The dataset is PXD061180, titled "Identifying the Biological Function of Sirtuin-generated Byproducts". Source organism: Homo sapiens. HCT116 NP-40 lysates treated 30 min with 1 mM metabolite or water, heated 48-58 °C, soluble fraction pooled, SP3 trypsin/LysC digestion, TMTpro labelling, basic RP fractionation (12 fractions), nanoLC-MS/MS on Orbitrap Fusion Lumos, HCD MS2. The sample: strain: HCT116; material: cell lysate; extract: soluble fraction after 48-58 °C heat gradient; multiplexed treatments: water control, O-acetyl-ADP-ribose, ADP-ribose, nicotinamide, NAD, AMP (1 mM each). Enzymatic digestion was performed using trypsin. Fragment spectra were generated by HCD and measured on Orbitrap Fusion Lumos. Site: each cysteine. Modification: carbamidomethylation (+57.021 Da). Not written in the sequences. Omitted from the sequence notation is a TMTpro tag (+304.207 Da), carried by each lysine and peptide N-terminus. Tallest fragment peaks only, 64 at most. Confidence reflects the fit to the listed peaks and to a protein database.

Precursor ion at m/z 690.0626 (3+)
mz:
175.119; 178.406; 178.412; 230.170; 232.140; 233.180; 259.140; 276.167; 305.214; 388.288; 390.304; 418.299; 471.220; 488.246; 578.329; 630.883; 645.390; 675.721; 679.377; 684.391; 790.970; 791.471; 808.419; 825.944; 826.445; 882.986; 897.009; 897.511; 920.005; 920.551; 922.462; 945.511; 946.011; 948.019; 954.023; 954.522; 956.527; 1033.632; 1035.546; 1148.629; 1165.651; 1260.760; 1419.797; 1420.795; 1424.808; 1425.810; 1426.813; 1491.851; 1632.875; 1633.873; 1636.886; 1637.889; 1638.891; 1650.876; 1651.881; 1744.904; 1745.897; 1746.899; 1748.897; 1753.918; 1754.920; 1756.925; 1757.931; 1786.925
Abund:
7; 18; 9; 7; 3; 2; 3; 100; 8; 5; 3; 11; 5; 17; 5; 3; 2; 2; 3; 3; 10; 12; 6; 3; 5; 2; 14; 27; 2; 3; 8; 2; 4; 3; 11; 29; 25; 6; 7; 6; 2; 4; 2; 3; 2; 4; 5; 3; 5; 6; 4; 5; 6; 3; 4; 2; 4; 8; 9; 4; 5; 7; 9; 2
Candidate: LCTENLLKPDTR (near certain, 99%)
Modifications: only the fixed ones | Elemental formula: C77[13C]14H156N20[15N]4O27S | Precursor error: +0.8 ppm | Share of listed intensity explained: 59% | Bonds covered: 10 of 11 | Protein match: Integrin beta-4 (ITGB4, P16144) | Residues: 827-838 | Organism: Homo sapiens
Fragment ions:
276.167 y2+
897.511 b10++ isotope
488.246 y4+
897.009 b10++
791.471 b8++ isotope
418.299 b1+
790.970 b8++
922.462 b5+
305.214 tag ion
1035.546 b6+
175.119 y1+
808.419 b4+
1033.632 y6+
1148.629 b7+
1633.873 y11-H2O+ isotope
826.445 y11++ isotope
471.220 y4-NH3+
1632.875 y11-H2O+
578.329 b2+
1260.760 y8+
1651.881 y11+ isotope
679.377 b3+
259.140 y2-NH3+
390.304 a1+
920.551 y5+
1650.876 y11+
630.883 y8++
684.391 prec-NH3+++
825.944 y11++
645.390 internal KPD